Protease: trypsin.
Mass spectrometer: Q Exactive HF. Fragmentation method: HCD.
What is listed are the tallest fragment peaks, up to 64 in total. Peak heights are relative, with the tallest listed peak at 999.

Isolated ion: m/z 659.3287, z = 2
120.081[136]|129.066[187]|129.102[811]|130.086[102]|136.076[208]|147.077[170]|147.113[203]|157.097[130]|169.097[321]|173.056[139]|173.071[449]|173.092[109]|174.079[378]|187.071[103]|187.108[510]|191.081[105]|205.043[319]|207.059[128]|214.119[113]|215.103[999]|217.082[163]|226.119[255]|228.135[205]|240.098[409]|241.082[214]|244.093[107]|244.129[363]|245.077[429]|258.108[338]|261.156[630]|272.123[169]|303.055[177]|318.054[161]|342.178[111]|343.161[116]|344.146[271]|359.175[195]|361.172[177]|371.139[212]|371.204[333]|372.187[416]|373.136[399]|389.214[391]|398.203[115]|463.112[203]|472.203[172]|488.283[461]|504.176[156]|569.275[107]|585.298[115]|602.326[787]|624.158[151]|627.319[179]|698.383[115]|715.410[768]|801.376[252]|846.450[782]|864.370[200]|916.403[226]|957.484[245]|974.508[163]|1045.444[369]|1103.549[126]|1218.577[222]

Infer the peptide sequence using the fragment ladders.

Precursor m/z 659.3287, charge 2+, neutral mass 1316.643 Da.

y series, reading in from the C-terminus, initial value water plus a proton (19.018):
y1 147.113: +128.095 = K
y2 261.156: +114.043 = N
y3 389.214: +128.058 = Q
y4 488.283: +99.069 = V
y5 602.326: +114.043 = N
y6 715.410: +113.084 = L/I
y7 846.450: +131.040 = M
y8 974.508: +128.058 = Q
y9 1103.549: +129.041 = E
y10 1218.577: +115.028 = D
Step from the final y ion to the whole peptide (MH+): 99.07 = V

Reading the b ions from the N-terminus, with a proton (1.007) as the start:
b2 215.103: +214.096 = tentatively D + V, order unknown
b3 344.146: +129.043 = E
b4 472.203: +128.057 = Q

Spectrum assigned to VDEQMLNVQNK (calc. 1316.639 Da). Telling L from I takes more than these masses.

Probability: 0.99
Explained peaks: 147.113 -> y1+ | 261.156 -> y2+ | 389.214 -> y3+ | 488.283 -> y4+ | 602.326 -> y5+ | 715.410 -> y6+ | 846.450 -> y7+ | 974.508 -> y8+ | 1103.549 -> y9+ | 1218.577 -> y10+ | 215.103 -> b2+ | 344.146 -> b3+ | 472.203 -> b4+ | 129.102 -> y1-H2O+ | 130.086 -> y1-NH3+ | 244.129 -> y2-NH3+ | 371.204 -> y3-H2O+ | 372.187 -> y3-NH3+ | 585.298 -> y5-NH3+ | 698.383 -> y6-NH3+ | 957.484 -> y8-NH3+ | 187.108 -> a2+ | 214.119 -> int(NV) | 217.082 -> int(DE-CO) | 228.135 -> int(LN) | 240.098 -> int(EQ-H2O) | 245.077 -> int(DE) | 258.108 -> int(EQ) | 342.178 -> int(NVQ) | 359.175 -> int(MLN) | 373.136 -> int(DEQ) | 504.176 -> int(DEQM)